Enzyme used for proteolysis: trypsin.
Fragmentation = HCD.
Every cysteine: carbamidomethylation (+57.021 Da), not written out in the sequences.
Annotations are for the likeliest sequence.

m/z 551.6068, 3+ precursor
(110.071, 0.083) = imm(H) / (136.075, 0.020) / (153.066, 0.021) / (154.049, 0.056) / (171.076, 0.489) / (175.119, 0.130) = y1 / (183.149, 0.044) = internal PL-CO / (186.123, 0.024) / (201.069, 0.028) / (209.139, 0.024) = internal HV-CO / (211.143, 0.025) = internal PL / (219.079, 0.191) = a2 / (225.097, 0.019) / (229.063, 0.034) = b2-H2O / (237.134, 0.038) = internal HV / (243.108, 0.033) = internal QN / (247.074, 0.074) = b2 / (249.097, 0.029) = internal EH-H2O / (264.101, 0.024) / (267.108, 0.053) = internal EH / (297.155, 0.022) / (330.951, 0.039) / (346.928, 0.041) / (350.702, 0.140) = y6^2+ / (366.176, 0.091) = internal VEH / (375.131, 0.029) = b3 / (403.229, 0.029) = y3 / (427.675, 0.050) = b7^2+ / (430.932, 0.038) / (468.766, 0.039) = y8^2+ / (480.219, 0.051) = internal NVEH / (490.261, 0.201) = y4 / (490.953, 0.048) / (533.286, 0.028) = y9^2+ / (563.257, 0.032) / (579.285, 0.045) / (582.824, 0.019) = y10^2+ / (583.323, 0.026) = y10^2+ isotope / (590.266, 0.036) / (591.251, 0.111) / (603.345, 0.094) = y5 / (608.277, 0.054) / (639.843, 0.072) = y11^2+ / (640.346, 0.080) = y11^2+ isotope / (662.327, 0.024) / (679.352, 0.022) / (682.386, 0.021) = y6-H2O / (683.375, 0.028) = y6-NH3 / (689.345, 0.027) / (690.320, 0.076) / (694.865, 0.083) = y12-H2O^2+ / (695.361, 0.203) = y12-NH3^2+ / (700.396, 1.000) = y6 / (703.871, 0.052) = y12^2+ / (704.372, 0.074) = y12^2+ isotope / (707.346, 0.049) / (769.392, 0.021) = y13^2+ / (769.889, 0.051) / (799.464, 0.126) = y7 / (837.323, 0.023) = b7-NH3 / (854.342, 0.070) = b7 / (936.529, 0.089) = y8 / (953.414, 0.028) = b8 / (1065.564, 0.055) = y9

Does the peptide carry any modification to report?
Yes. Reportable: deamidation on N1.

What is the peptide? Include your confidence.
N(deam)MQNVEHVPLSLDR
Match probability: 0.98

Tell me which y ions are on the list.
y1, y3, y4, y5, y6, y7, y8, y9, y10, y11, y12 and y13.

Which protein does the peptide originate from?
Proteasome subunit beta type-1 (PSMB1, P20618), residues 185 to 198.